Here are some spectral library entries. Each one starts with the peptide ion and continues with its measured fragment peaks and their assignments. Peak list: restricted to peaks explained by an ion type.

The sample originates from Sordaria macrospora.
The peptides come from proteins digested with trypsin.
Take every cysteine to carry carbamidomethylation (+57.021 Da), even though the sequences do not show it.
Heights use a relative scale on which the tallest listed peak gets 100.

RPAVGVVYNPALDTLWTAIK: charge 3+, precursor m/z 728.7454
159.090 4 W immonium
169.097 15 internal-PA
212.101 3 internal-NP
260.197 4 y2
278.113 19 internal-YN
282.181 4 internal-PAL
331.231 7 y3
377.182 3 internal-VYN
397.206 8 internal-PALD
424.263 2 b4
432.282 12 y4
478.769 5 b9^2
481.288 4 b5
552.358 6 a6
580.355 41 b6
618.361 21 y5
651.429 17 a7
679.425 77 b7
731.440 8 y6
814.491 11 a8
832.499 16 y7
842.485 40 b8
928.535 13 a9
939.502 6 b9-NH3
947.519 39 y8
956.526 100 b9
1060.604 49 y9
1107.584 4 b11-NH3
1124.613 5 b11
1131.639 15 y10
1228.690 37 y11
Reliability: 99%

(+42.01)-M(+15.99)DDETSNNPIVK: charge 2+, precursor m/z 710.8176
129.103 6 y1-H2O
130.086 12 y1-NH3
147.113 21 y1
162.058 11 a1
183.150 4 internal-PI-CO
190.053 100 b1
211.146 4 internal-PI
231.061 10 internal-DD
241.083 2 b2-CH4SO
245.077 3 internal-DE
246.181 17 y2
305.081 6 b2
310.214 4 internal-PIV
356.111 5 b3-CH4SO
360.103 12 internal-DDE
420.107 11 b3
456.318 35 y4
461.152 5 internal-DDET
549.150 5 b4
570.361 10 y5
632.192 3 b5-H2O
650.197 3 b5
684.407 10 y6
771.436 30 y7
872.484 37 y8
965.311 2 b8
983.508 7 y9-H2O
1001.526 17 y9
1116.557 10 y10
1213.572 5 y11-H2O
1231.579 31 y11
Reliability: 99%

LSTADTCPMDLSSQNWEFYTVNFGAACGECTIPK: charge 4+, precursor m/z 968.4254
284.160 12 b3-H2O
344.127 18 internal-PMD
347.101 14 internal-CGE
357.248 12 y3
488.234 12 b5
571.276 13 b6-H2O
589.286 9 b6
618.326 17 y5
731.303 31 b7-H2O
749.311 42 b7
804.393 57 y7
959.393 10 b9-H2O
964.422 100 y8
977.403 15 b9
1035.459 86 y9
1074.419 10 b10-H2O
1092.433 50 b10
1106.491 31 y10
1163.516 96 y11
1310.585 27 y12
1424.631 36 y13
Reliability: 99%

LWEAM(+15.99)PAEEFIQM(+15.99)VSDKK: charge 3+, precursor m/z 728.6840
159.091 29 W immonium
169.097 12 internal-PA
201.086 8 internal-EA
272.175 86 a2
275.207 39 y2
298.140 28 internal-PAE
300.170 78 b2
316.128 13 internal-WE
330.112 24 internal-EAM(+15.99)-H2O
348.121 28 internal-EAM(+15.99)
387.165 11 internal-WEA
427.182 30 internal-PAEE
429.211 13 b3
477.267 26 y4
500.252 11 b4
576.331 10 y5
647.290 6 b5
659.368 8 y6-CH4SO
723.367 19 y6
787.433 7 y7-CH4SO
834.399 20 y7-NH3
851.429 22 y7
900.510 13 y8-CH4SO
964.504 22 y8
1111.568 32 y9
1240.620 19 y10
1369.646 27 y11
1473.746 18 y13-CH4SO
1537.752 100 y13
Reliability: 99%

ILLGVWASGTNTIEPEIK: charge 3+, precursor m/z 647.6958
147.111 9 y1
159.091 38 W immonium
199.181 68 a2
216.098 5 internal-TN
227.103 19 internal-EP
227.175 53 b2
230.128 7 internal-WA-CO
242.185 7 y2-H2O
258.124 7 internal-WA
260.197 28 y2
270.181 14 internal-LGV
284.196 9 internal-LLG
340.187 11 internal-IEP
343.176 8 internal-GVW
383.265 16 internal-LLGV
414.212 6 internal-GVWA
456.257 7 internal-LGVW
486.292 100 y4
597.324 33 y5-H2O
615.337 39 y5
728.418 31 y6
753.468 6 b7
829.470 25 y7
926.483 9 y8-NH3
943.497 9 y8
1083.556 9 y10-H2O
1170.595 19 y11-H2O
1188.595 19 y11
1242.624 14 y12-NH3
Reliability: 99%

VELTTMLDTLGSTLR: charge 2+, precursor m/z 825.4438
175.119 11 y1
187.144 3 internal-LT-CO
197.129 4 internal-LT-H2O
201.123 28 a2
215.139 11 internal-LT
229.118 76 b2
233.095 4 internal-TM
342.203 14 b3
389.249 4 y3
425.239 7 b4-H2O
443.250 7 b4
476.280 11 y4
533.305 38 y5
646.390 15 y6
657.322 7 b6-H2O
747.436 50 y7
844.443 4 y8-H2O
862.462 86 y8
975.549 100 y9
1106.586 79 y10
1207.635 84 y11
1308.684 68 y12
1421.760 26 y13
Reliability: 99%